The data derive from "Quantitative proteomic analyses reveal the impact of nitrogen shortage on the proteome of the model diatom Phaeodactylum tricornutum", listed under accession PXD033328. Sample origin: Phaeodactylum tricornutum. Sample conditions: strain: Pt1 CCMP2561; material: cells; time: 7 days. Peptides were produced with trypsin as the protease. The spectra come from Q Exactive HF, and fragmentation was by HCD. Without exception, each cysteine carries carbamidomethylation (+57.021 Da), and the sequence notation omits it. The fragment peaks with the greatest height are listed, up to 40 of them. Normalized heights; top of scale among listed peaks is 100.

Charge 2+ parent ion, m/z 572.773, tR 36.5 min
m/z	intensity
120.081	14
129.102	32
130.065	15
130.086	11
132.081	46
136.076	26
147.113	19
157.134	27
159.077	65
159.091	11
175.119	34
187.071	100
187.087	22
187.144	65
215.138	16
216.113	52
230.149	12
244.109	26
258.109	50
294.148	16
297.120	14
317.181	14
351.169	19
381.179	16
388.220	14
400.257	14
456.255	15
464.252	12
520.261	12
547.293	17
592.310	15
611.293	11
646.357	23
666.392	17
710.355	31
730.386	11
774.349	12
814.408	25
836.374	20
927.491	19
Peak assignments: {"147.113": "y1 +K", "294.148": "y2 +M[Oxidation]", "351.169": "y3 +G", "464.252": "y4 +I", "611.293": "y5 +M[Oxidation]", "774.349": "y6 +Y", "187.071": "b2 +DA", "258.109": "b3 +A", "129.102": "y1-H2O", "130.086": "y1-NH3", "230.149": "y2-CH4SO", "400.257": "y4-CH4SO", "547.293": "y5-CH4SO", "710.355": "y6-CH4SO", "159.077": "a2", "136.076": "immonium Y"}
Proposed peptide: DAALYM[Oxidation]IGM[Oxidation]K
Match probability: 99%
Modified residues: oxidation on M6 and oxidation on M9 | Elemental formula: C49H81N11O16S2 | Theoretical neutral mass: 1143.5304 Da | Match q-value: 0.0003 | Measured neutral mass: 1143.531 Da | Residues whose order the peaks leave open: D1-A2